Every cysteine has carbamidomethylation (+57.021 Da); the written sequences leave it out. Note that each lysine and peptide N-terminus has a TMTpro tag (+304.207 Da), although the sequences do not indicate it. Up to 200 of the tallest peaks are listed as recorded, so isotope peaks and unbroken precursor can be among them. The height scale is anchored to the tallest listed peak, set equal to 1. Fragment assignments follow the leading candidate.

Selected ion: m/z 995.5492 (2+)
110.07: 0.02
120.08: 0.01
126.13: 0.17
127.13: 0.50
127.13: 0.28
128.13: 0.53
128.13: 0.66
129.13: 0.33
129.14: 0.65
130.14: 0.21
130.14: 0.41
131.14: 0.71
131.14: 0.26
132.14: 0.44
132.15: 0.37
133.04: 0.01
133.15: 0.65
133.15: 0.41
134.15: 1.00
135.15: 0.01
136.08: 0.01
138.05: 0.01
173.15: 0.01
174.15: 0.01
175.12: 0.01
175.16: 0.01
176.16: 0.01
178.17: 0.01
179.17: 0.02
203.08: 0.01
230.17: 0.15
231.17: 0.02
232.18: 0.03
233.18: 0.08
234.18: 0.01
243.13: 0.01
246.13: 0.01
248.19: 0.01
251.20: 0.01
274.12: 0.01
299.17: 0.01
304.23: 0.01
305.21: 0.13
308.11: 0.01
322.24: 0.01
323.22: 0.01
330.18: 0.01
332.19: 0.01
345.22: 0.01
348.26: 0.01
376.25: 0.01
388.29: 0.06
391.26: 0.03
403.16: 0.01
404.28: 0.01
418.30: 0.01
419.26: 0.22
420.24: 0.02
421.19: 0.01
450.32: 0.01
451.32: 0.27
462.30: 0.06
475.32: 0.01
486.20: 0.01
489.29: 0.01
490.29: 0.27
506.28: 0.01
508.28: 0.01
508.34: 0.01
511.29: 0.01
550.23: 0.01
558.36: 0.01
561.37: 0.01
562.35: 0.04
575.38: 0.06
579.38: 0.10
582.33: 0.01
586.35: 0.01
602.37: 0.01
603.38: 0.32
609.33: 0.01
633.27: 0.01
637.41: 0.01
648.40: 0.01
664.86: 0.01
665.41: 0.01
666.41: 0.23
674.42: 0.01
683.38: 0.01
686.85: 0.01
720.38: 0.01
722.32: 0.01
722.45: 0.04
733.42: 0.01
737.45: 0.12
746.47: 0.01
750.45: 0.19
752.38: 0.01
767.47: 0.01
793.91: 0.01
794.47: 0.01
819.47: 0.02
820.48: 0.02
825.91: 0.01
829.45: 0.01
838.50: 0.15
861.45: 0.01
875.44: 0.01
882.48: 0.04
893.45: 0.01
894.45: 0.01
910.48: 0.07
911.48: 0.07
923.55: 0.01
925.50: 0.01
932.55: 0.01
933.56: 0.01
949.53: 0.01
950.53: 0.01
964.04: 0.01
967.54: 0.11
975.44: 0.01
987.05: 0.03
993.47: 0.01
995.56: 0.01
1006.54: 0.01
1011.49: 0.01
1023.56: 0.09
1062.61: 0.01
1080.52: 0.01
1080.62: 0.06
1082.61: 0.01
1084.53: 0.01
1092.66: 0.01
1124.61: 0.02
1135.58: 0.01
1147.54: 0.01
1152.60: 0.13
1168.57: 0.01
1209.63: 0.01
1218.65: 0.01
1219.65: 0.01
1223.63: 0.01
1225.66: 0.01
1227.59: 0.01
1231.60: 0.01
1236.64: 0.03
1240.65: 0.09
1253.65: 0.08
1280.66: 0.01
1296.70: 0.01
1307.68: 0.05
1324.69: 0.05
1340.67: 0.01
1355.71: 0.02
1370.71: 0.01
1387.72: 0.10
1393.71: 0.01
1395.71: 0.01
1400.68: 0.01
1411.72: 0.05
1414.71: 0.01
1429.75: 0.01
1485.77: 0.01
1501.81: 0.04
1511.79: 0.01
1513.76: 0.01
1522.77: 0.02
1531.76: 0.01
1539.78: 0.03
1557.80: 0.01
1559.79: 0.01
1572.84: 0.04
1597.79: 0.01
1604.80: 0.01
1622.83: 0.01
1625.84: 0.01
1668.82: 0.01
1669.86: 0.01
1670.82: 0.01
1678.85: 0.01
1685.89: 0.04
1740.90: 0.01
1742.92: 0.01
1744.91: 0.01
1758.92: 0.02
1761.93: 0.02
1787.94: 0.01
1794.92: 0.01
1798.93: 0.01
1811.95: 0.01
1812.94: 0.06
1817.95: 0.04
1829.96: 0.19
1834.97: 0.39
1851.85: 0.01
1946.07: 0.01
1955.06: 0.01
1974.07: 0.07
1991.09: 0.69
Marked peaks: Imm-F (120.08), tag reporter (126.13), tag reporter (127.13), tag reporter (127.13), tag reporter (128.13), tag reporter (128.13), tag reporter (129.13), tag reporter (129.14), tag reporter (130.14), tag reporter (130.14), tag reporter (131.14), tag reporter (131.14), tag reporter (132.14), tag reporter (132.15), Imm-C(cam) (133.04), tag reporter (133.15), tag reporter (133.15), tag reporter (134.15), tag reporter (135.15), int LE (243.13), int CL-CO (246.13), int CL (274.12), tag ion (305.21), int FC (308.11), a1 (391.26), int CLE (403.16), b1 (419.26), int LFC (421.19), y1 (451.32), a2 (462.30), b2 (490.29), int FCLE (550.23), y2-H2O (561.37), y2-NH3 (562.35), a3 (575.38), y2 (579.38), b3-NH3 (586.35), b3 (603.38), y3-H2O (648.40), y3 (666.41), a4 (722.45), b4-NH3 (733.42), y4 (737.45), b4 (750.45), y5 (838.50), a5 (882.48), b5-NH3 (893.45), b5-NH3 iso1 (894.45), b5 (910.48), b5 iso1 (911.48), y6-H2O (949.53), y6 (967.54), precursor-NH3++ (987.05), b6-NH3 (1006.54), b6 (1023.56), y7-H2O (1062.61), y7 (1080.62), a7 (1124.61), b7-NH3 (1135.58), b7 (1152.60), y8-NH3 (1223.63), a8 (1225.66), y8 (1240.65), b8 (1253.65), a9 (1296.70), b9 (1324.69), y9-NH3 (1370.71), y9 (1387.72), b10-H2O (1393.71), b10 (1411.72), a11 (1511.79), b11 (1539.78)
Possible peptides: {"NALFCLETASQK": "high"}
Modified residues: only the fixed ones | Elemental formula: C75[13C]14H146N18[15N]4O26S | Theoretical neutral mass: 1989.0850 Da | Error: -0.6 ppm | Bonds covered: 11 of 11 | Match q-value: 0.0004 | Organism: Python bivittatus | Neutral mass: 1989.084 Da

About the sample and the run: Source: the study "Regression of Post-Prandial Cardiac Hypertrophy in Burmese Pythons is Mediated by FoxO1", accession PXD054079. Material from Python bivittatus was analysed. Sample details: material: heart ventricle tissue; mixed: pooled feeding timepoints (TMT multiplex). Protease: trypsin. Analysis was carried out on Q Exactive HF-X. Processing: isotope clusters collapsed and converted to charge 1; other peaks left as measured.